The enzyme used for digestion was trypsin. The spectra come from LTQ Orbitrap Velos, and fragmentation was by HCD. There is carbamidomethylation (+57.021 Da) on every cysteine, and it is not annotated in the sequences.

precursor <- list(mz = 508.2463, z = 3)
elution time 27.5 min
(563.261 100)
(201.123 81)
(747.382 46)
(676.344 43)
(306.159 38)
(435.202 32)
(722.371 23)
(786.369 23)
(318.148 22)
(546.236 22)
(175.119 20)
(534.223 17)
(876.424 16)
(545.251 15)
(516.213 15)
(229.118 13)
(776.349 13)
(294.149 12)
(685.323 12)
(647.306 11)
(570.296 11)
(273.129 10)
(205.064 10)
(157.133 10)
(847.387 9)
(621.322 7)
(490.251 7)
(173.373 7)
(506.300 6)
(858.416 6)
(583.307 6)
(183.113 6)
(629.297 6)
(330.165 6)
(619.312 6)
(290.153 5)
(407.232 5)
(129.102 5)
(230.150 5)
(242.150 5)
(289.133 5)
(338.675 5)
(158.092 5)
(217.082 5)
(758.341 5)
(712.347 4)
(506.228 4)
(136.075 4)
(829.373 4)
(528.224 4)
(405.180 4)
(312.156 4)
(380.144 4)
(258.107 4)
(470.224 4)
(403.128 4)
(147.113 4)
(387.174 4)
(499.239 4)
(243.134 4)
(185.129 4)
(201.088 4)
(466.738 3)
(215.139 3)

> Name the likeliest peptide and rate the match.
1. M[Oxidation]GLSEIEAIQEMR: confident, 99%

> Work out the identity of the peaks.
175.119 -> y1 | 306.159 -> y2 | 435.202 -> y3 | 563.261 -> y4 | 676.344 -> y5 | 338.675 -> y5^2+ | 747.382 -> y6 | 876.424 -> y7 | 205.064 -> b2 | 318.148 -> b3 | 405.180 -> b4 | 534.223 -> b5 | 647.306 -> b6 | 776.349 -> b7 | 847.387 -> b8 | 158.092 -> y1-17 | 289.133 -> y2-17 | 545.251 -> y4-18 | 546.236 -> y4-17 | 273.129 -> y4-18^2+ | 330.165 -> y5-17^2+ | 858.416 -> y7-18 | 387.174 -> b4-18 | 470.224 -> b5-64 | 516.213 -> b5-18 | 583.307 -> b6-64 | 629.297 -> b6-18 | 712.347 -> b7-64 | 758.341 -> b7-18 | 829.373 -> b8-18 | 290.153 -> a3 | 506.228 -> a5 | 619.312 -> a6 | 157.133 -> AI-28 internal | 183.113 -> LS-18 internal | 185.129 -> AI internal | 201.088 -> EA internal | 201.123 -> LS internal | 215.139 -> EI-28 internal | 217.082 -> SE internal | 242.150 -> IQ internal | 243.134 -> EI internal | 258.107 -> QE internal

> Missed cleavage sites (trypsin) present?
The peptide contains none.

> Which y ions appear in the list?
y1, y2, y3, y4, y5, y6 and y7.